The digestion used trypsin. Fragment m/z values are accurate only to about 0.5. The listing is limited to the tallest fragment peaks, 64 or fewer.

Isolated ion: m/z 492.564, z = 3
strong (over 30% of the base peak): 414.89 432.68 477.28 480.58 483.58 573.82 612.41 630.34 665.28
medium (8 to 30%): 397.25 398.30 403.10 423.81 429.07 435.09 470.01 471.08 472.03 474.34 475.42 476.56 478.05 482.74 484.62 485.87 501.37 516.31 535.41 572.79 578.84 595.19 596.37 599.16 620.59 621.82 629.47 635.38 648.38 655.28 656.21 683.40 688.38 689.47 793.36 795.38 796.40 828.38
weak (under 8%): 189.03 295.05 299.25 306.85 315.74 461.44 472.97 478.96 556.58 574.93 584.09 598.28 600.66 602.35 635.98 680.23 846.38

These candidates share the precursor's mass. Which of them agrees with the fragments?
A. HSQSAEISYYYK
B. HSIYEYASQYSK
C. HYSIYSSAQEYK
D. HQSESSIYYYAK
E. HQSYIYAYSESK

B

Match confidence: 99%
Ions assigned: b5(2+) 315.74 | y3 397.25 | y7(2+) or b7-H2O(2+) 423.81 | b7(2+) 432.68 | b8(2+) 476.56 | b4 501.37 | a5 602.35 | y5 612.41 | b10(2+) 621.82 | b5 630.34 | b11(2+) 665.28 | y6 683.40 | b6 793.36